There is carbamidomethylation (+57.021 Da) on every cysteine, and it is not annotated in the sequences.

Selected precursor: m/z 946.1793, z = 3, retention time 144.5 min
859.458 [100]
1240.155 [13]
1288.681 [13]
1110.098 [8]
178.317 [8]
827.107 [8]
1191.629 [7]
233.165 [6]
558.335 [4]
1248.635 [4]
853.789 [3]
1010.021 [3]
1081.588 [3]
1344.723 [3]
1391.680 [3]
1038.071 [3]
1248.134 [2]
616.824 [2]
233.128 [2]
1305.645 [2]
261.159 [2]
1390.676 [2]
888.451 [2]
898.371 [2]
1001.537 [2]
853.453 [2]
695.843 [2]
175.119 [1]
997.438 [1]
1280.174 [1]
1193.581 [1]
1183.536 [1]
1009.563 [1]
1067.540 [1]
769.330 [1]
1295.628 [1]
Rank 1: FIPPYGSGGALYLRPFVIGTGDNIGVR
Confidence: fairly confident
Elemental formula: C133H202N34O35; Mass error: +3.1 ppm; Explained intensity: 80%; Backbone bonds with an ion: 12 of 26; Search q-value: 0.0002; Order taken from the database: F1-I2, G9-R14, P15-V17, G19-D22, N23-V26
Annotated peaks: y25^3 859.458 | y24^2 1240.155 | y25^2 1288.681 | y22^2 1110.098 | y24^3 827.107 | y23^2 1191.629 | a2 233.165 | y5 558.335 | y21^2 1081.588 | y13 1344.723 | y20^2 1038.071 | b2 261.159 | y9 888.451 | y10 1001.537 | y1 175.119 | y25-NH3^2 1280.174 | y19^2 1009.563

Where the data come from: Sample conditions: organism: Homo sapiens; method: Orbitrap Fusion Lumos, trypsin digest, EThcD. Proteins were digested with trypsin. Ions fragmented via HCD.